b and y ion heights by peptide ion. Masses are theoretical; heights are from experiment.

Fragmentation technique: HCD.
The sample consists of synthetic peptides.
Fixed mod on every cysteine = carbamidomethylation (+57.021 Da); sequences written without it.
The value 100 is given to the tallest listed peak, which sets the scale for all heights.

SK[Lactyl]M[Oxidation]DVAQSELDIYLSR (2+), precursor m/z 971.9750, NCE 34
175.12 75 y1+
262.15 22 y2+
288.16 67 b2+
375.24 20 y3+
435.19 17 b3+
538.30 30 y4+
550.22 35 b4+
651.38 36 y5+
766.41 16 y6+
879.49 19 y7+
1008.54 18 y8+
1095.57 60 y9+
1223.63 47 y10+
1294.66 100 y11+
1393.73 16 y12+
1508.76 23 y13+

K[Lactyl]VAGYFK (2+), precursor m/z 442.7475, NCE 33
147.11 100 y1+
294.18 88 y2+
300.19 82 b2+
428.25 50 b4+
457.24 77 y3+
585.30 64 y5+
591.31 9 b5+

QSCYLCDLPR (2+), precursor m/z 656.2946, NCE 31
175.12 52 y1+
216.10 24 b2+
272.17 72 y2+
330.66 3 y5++
376.13 14 b3+
385.26 65 y3+
500.28 29 y4+
539.19 1 b4+
548.75 6 y8++
652.28 1 b5+
660.31 100 y5+
773.40 97 y6+
936.46 52 y7+
1096.49 44 y8+
1183.52 19 y9+

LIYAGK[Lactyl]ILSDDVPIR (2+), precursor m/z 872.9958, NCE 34
175.12 100 y1+
227.18 81 b2+
288.20 18 y2+
385.26 83 y3+
390.24 30 b3+
484.32 79 y4+
599.35 26 y5+
801.41 47 y7+
914.49 78 y8+
1027.58 62 y9+
1284.72 33 y11+

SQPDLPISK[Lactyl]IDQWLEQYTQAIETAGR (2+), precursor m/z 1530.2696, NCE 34
175.12 19 y1+
216.10 77 b2+
232.14 32 y2+
303.18 28 y3+
313.15 4 b3+
404.23 65 y4+
428.18 11 b4+
533.27 100 y5+
541.26 23 b5+
638.31 7 b6+
646.35 55 y6+
717.39 63 y7+
751.40 5 b7+
838.43 4 b8+
845.45 36 y8+
946.50 77 y9+
1038.55 9 b9+
1109.56 69 y10+
1111.56 7 y18++
1151.63 5 b10+
1237.62 62 y11+
1266.66 3 b11+
1366.66 81 y12+
1414.70 2 b24++
1422.72 2 y24++
1479.74 69 y13+
1665.82 44 y14+
1793.88 26 y15+
1908.91 32 y16+

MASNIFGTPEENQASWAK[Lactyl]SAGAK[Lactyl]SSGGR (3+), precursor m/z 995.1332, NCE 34
175.12 23 y1+
203.08 10 b2+
232.14 11 y2+
289.16 13 y3+
376.19 17 y4+
404.16 7 b4+
463.23 39 y5+
517.24 13 b5+
663.34 24 y6+
721.33 4 b7+
734.38 18 y7+
791.40 92 y8+
822.38 9 b8+
862.44 49 y9+
949.47 100 y10+
1149.59 60 y11+
1220.62 51 y12+
1290.62 11 y24++
1406.70 17 y13+
1493.73 18 y14+
1564.77 10 y15+

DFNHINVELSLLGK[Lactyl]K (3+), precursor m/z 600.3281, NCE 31
147.11 24 y1+
257.61 1 b4++
259.17 1 y4++
263.10 4 b2+
315.71 4 y5++
347.23 15 y2+
359.23 1 y6++
371.17 8 b6++
377.15 1 b3+
404.25 100 y3+
415.77 2 y7++
420.70 11 b7++
485.22 8 b8++
514.20 18 b4+
517.33 95 y4+
541.77 5 b9++
585.28 5 b10++
627.29 34 b5+
630.42 30 y5+
698.37 2 b12++
717.45 73 y6+
741.33 47 b6+
768.94 3 y13++
826.94 2 b14++
830.53 36 y7+
840.40 50 b7+
959.58 10 y8+
969.44 49 b8+
1082.53 6 b9+
1169.56 8 b10+
1172.69 1 y10+
1282.64 1 b11+
1452.75 1 b13+

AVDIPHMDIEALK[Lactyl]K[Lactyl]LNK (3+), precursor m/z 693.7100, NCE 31
131.08 5 y2++
147.11 56 y1+
171.11 83 b2+
261.16 64 y2+
286.14 36 b3+
374.24 25 y3+
387.74 7 y5++
399.22 30 b4+
479.80 9 y7++
574.36 55 y4+
600.86 9 y9++
658.38 6 y10++
753.39 6 b13++
764.38 2 b7+
774.47 18 y5+
840.95 100 y13++
853.45 14 b14++
879.40 24 b8+
887.56 19 y6+
955.01 8 y15++
958.59 45 y7+
992.49 18 b9+
1087.64 19 y8+
1121.53 14 b10+
1192.57 21 b11+
1200.72 3 y9+
1315.75 6 y10+
1446.79 2 y11+
1505.77 6 b13+

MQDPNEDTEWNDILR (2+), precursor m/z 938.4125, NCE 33
175.12 44 y1+
288.20 42 y2+
401.29 30 y3+
516.31 22 y4+
630.36 44 y5+
816.44 70 y6+
945.48 48 y7+
1046.53 100 y8+
1161.55 93 y9+

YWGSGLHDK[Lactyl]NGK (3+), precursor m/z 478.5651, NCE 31
147.11 70 y1+
204.13 18 y2+
318.18 7 y3+
350.15 15 b2+
385.69 40 y6++
442.24 13 y7++
470.75 100 y8++
518.29 25 y4+
542.77 100 y10++
633.32 32 y5+
635.81 37 y11++
770.38 34 y6+
940.48 1 y8+
1027.52 4 y9+
1084.54 2 y10+

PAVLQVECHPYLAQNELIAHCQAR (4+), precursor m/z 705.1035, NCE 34
169.10 100 b2+
175.12 12 y1+
246.16 3 y2+
268.17 60 b3+
336.16 20 y5++
371.67 13 y6++
374.21 9 y3+
381.25 12 b4+
428.22 11 y7++
484.76 9 y8++
509.31 12 b5+
517.76 2 b9++
534.25 34 y4+
549.28 3 y9++
566.28 2 b10++
595.30 4 y15+++
606.30 6 y10++
608.38 8 b6+
647.82 5 b11++
670.33 6 y11++
671.30 55 y5+
694.33 2 y17+++
704.36 7 b12++
705.85 14 y12++
737.35 2 y18+++
737.42 3 b7+
739.88 9 b13++
742.34 99 y6+
762.39 10 y13++
770.37 7 y19+++
803.91 7 b14++
813.05 5 y20+++
843.92 6 y14++
850.75 8 y21+++
855.43 64 y7+
860.93 8 b15++
883.77 5 y22+++
892.45 38 y15++
897.45 5 b8+
907.45 2 y23+++
925.45 7 b16++
960.98 6 y16++
968.51 27 y8+
981.99 1 b17++
1034.51 8 b9+
1040.99 4 y17++
1097.55 13 y9+
1105.52 9 y18++
1155.05 10 y19++
1211.59 25 y10+
1219.08 2 y20++
1275.62 2 y21++
1294.62 2 b11+
1339.65 9 y11+
1407.71 2 b12+
1410.69 11 y12+
1478.75 2 b13+
1523.77 3 y13+
1686.84 2 y14+
1783.89 4 y15+

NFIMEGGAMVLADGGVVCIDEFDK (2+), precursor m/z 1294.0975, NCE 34
147.11 16 y1+
262.12 87 b2+
375.20 100 b3+
653.28 46 y5+
766.36 31 y6+
926.39 54 y7+
1025.46 34 y8+
1238.57 37 y11+
1424.64 43 y13+
1636.79 25 y15+

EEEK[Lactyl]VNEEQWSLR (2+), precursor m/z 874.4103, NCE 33
175.12 20 y1+
259.09 23 b2+
375.24 11 y3+
561.31 12 y4+
588.25 7 b4+
689.37 16 y5+
818.42 26 y6+
947.46 22 y7+
1061.50 100 y8+
1160.57 54 y9+
1360.69 10 y10+

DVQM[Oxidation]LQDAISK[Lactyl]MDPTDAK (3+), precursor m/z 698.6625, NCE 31
147.11 50 y1+
218.15 29 y2+
333.18 11 y3+
343.16 15 b3+
434.22 9 y4+
489.23 9 y8++
490.20 28 b4+
531.28 100 y5+
532.75 21 y9++
589.29 10 y10++
603.28 48 b5+
646.30 31 y6+
731.34 13 b6+
746.35 5 y13++
777.34 58 y7+
846.37 21 b7+
876.41 39 y15++
917.40 17 b8+
977.46 12 y8+
1030.49 9 b9+
1064.49 42 y9+
1177.58 10 y10+
1317.64 2 b11+